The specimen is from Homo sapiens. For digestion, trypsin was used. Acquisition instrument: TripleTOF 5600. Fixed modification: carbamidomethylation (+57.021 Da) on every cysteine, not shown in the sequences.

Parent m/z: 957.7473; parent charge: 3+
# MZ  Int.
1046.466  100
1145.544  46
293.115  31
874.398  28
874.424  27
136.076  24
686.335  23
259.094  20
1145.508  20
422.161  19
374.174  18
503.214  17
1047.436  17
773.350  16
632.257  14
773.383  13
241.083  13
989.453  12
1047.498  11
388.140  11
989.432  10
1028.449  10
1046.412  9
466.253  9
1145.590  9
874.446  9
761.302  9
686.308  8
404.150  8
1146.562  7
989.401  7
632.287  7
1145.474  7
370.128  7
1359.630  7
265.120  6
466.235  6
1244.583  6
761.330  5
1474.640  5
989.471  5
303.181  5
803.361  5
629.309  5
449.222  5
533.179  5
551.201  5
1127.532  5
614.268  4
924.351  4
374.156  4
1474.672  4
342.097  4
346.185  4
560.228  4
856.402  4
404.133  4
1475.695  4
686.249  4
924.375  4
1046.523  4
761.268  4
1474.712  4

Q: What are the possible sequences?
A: [Gln->pyro-Glu]-QVYEEEYGSSLEDDVVGDTSGYYQR
Match probability: 99%

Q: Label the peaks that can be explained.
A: 303.181 [y2], 466.235 [y3], 629.309 [y4], 686.335 [y5], 773.350 [y6], 874.398 [y7], 989.432 [y8], 1046.466 [y9], 1145.508 [y10], 1244.583 [y11], 1359.630 [y12], 1474.640 [y13], 374.174 [b3], 503.214 [b4], 632.257 [b5], 761.302 [b6], 924.351 [b7], 449.222 [y3-NH3], 856.402 [y7-H2O], 1028.449 [y9-H2O], 1127.532 [y10-H2O], 1047.436 [y19-NH3 2+], 241.083 [int. EE-H2O], 259.094 [int. EE], 265.120 [int. YE-CO], 293.115 [int. YE], 551.201 [int. YEEE], 136.076 [imm. Y]

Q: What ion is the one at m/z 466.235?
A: That peak, m/z 466.235, is y3: the last 3 residues (YQR), charge 1+.

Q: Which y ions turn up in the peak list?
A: y2, y3, y4, y5, y6, y7, y8, y9, y10, y11, y12 and y13.

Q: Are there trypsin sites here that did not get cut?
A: Zero.

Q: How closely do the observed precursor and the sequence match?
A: The expected m/z is 957.7420, making the error +5.5 ppm.